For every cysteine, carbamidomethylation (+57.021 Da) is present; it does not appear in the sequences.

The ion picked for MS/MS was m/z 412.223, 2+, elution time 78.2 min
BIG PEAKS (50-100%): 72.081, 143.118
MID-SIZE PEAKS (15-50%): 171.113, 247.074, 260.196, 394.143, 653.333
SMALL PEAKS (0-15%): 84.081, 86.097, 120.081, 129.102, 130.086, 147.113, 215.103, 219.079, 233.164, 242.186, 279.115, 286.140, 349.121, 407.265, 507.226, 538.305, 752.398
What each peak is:
imm. V 72.081
imm. K-NH3 84.081
imm. L/I 86.097
imm. F 120.081
y1-H2O 129.102
y1-NH3 130.086
a2 143.118
y1 147.113
b2 171.113
internal-VD 215.103
internal-DM-CO 219.079
y2-H2O 242.186
internal-DM 247.074
y2 260.196
internal-MF 279.115
b3 286.140
internal-DMF 394.143
y3 407.265
internal-DMFI 507.226
y4 538.305
y5 653.333
y6 752.398
Proposed sequence: AVDMFIK - confident, 99%
Mods: none; Chemical formula: C38H62N8O10S; Calculated mass: 822.4310 Da; Matched intensity: 98%; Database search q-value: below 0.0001; Source protein: Protein hcp1 (hcp1, Q9I747); Organism: Pseudomonas aeruginosa; Neutral mass: 822.431 Da; Residues the ladder does not order: none

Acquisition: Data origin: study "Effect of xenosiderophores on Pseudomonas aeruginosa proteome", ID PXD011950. The sample material stems from Pseudomonas aeruginosa PAO1. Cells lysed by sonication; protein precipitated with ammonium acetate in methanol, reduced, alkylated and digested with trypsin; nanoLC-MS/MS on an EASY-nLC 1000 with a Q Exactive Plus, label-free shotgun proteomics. The sample: strain: PAO1; material: cell lysate; medium: iron-starvation medium. Protease for the digest: trypsin.